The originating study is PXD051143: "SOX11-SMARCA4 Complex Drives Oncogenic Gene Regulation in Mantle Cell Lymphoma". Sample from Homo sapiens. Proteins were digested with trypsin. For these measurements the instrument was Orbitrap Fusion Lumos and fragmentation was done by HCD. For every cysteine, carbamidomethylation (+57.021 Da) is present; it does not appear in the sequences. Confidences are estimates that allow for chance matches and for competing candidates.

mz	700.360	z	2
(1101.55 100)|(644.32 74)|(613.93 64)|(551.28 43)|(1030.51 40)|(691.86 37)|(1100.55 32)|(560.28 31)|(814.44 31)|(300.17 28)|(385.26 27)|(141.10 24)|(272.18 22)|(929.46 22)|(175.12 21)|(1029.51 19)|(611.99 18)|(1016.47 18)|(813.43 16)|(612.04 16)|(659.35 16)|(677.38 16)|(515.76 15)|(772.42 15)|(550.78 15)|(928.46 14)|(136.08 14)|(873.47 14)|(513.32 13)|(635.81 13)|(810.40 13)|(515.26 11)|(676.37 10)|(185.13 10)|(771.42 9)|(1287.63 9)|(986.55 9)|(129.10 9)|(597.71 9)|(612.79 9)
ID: LWATDHYQPLR (0.99)
Modified residues: none
Molecular formula: C65H94N18O17
Explained intensity: 28%
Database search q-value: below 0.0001
Species: Homo sapiens
Neutral mass: 1398.705 Da
Stretches of unproven order: L1-W2, P9-L10
Peak annotations: 136.08 [imm(Y)]; 175.12 [y1]; 272.18 [a2]; 300.17 [b2]; 385.26 [y3]; 513.32 [y4]; 515.26 [y8++]; 550.78 [y9++]; 659.35 [y5-NH3]; 676.37 [y5]; 813.43 [y6]; 928.46 [y7]; 1029.51 [y8]; 1100.55 [y9]